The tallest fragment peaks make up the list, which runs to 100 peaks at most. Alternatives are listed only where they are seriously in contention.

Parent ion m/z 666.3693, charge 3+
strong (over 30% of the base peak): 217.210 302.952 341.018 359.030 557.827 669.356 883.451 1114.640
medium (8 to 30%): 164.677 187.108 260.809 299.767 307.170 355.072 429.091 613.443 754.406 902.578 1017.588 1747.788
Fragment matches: 613.443 = y5 | 902.578 = y8 | 1017.588 = y9 | 1114.640 = y10 | 557.827 = y10++ | 754.406 = b7 | 883.451 = b8 | 187.108 = a2
Sequences that fit:
- DVKNSPLEPDTSTPLKKK: 90%
Mods: none
Elemental formula: C87H149N23O30
Theoretical neutral mass: 1996.0841 Da
Share of listed intensity explained: 37%
Backbone bonds with an ion: 5 of 17
Species: Homo sapiens
Observed mass: 1996.086 Da

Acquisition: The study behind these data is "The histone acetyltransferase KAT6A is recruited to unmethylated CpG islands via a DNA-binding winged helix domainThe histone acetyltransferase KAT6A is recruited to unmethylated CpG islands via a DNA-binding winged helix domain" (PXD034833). Sample from Homo sapiens. Sample conditions: strain: HEK293; material: cells; extract: FLAG immunoprecipitation. The digest was prepared with trypsin. These are HCD spectra acquired on Q Exactive HF.